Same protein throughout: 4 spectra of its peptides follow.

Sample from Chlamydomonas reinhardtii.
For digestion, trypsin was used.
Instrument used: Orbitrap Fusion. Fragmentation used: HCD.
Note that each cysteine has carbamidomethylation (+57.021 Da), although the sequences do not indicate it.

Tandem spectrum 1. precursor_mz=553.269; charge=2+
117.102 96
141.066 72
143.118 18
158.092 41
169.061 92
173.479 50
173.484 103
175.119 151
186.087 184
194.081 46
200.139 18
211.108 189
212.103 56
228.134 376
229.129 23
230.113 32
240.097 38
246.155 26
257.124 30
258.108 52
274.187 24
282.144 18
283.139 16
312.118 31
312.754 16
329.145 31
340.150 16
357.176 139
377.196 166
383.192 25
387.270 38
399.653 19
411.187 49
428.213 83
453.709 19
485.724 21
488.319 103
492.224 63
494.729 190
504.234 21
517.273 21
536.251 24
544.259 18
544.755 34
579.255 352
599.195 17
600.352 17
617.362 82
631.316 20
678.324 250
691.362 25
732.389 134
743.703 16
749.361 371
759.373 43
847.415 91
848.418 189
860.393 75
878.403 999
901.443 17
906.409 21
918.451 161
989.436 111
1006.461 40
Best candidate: VQEAVSDMAR
Est. probability: 99%
Ions assigned: y1 (175.119), y2 (246.155), y3 (377.196), y4 (492.224), y5 (579.255), y6 (678.324), y7 (749.361), y8 (878.403), y9 (1006.461), b2 (228.134), b3 (357.176), b4 (428.213), y1-NH3 (158.092), y2-NH3 (229.129), y9-NH3 (989.436), y9-H2O++ (494.729), b2-NH3 (211.108), b3-NH3 (340.150), b4-NH3 (411.187), a2 (200.139), prec-H2O++ (544.259), prec-NH3++ (544.755), internal QE-CO (230.113), internal QE-H2O (240.097), internal QE (258.108), internal QEA (329.145)
Another precursor seems to contribute: ANADDETLVR (2+, m/z 552.27): b2 (186.087), b3 (257.124), y2 (274.187), y3 (387.270), y4 (488.319), y5 (617.362), y6 (732.389), y7 (847.415), y8 (918.451)

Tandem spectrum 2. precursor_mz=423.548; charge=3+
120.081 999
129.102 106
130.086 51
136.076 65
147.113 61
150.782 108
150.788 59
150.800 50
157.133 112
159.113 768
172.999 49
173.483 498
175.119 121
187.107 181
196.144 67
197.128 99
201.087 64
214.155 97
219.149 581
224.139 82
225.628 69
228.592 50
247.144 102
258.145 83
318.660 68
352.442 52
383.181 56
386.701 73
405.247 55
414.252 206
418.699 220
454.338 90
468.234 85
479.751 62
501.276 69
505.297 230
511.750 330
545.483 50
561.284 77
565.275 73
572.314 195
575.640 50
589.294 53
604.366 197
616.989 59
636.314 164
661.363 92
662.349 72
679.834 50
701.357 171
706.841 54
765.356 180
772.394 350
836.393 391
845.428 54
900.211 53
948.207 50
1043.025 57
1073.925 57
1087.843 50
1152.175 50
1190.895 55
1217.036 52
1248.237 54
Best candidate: FVSVAEADM[Oxidation]KR
Est. probability: 99%
Ions assigned: y1 (175.119), y3++ (225.628), y4 (565.275), y5 (636.314), y5++ (318.660), y6 (765.356), y6++ (383.181), y7 (836.393), y7++ (418.699), y8++ (468.234), y9++ (511.750), y10++ (561.284), b2 (247.144), y4-CH4SO (501.276), y5-CH4SO (572.314), y6-CH4SO (701.357), y7-CH4SO (772.394), y7-CH4SO++ (386.701), y9-CH4SO++ (479.751), a2 (219.149), internal SVA (258.145), imm(F) (120.081)

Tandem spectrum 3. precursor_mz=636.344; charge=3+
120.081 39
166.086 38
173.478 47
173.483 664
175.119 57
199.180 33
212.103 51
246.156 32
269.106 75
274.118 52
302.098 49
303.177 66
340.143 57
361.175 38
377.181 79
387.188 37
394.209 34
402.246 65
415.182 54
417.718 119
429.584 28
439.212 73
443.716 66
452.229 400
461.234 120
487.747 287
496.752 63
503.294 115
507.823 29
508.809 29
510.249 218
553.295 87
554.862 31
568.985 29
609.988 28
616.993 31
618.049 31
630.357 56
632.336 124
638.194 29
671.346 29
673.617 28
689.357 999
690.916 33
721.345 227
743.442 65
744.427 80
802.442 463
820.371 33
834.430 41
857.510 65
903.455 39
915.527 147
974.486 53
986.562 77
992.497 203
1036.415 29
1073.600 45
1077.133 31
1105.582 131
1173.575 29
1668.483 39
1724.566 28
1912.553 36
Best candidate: MHAVAPNLSALIGETVGAR
Est. probability: 99%
Ions assigned: y1 (175.119), y2 (246.156), y3 (303.177), y4 (402.246), y5 (503.294), y6 (632.336), y7 (689.357), y8 (802.442), y9 (915.527), y10 (986.562), y11 (1073.600), b2 (269.106), b3 (340.143), b4 (439.212), b5 (510.249), b7 (721.345), b7++ (361.175), b8 (834.430), b8++ (417.718), b9++ (461.234), b10 (992.497), b10++ (496.752), b11 (1105.582), b11++ (553.295), y7-H2O (671.346), b9-H2O (903.455), b9-H2O++ (452.229), b10-H2O (974.486), b10-H2O++ (487.747), internal PN (212.103), internal GETV (387.188)

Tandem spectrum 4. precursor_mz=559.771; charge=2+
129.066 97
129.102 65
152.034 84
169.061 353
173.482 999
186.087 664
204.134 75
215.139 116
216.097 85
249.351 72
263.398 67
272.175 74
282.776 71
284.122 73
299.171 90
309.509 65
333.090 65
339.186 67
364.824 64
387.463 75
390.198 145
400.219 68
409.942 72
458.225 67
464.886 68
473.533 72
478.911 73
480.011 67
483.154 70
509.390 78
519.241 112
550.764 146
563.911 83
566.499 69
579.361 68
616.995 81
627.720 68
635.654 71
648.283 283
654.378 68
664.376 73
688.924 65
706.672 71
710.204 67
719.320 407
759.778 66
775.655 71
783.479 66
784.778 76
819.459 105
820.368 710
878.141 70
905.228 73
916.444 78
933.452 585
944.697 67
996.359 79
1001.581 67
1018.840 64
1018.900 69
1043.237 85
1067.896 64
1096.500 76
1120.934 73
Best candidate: GQLTAEEGEGK
Est. probability: 99%
Ions assigned: y2 (204.134), y4 (390.198), y5 (519.241), y6 (648.283), y7 (719.320), y8 (820.368), y9 (933.452), b2 (186.087), b3 (299.171), b4 (400.219), y1-H2O (129.102), y9-H2O++ (458.225), b2-NH3 (169.061), prec-H2O++ (550.764), internal LT (215.139)

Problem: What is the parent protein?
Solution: Nucleolar protein 56 (CHLRE_12g525200v5, A0A2K3D4E7).

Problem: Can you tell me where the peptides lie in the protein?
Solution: VQEAVSDMAR (31-40), FVSVAEADMKR (135-145), MHAVAPNLSALIGETVGAR (291-309), GQLTAEEGEGK (432-442).

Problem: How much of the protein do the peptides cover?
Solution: Covered: 51 of 503 residues = 10%.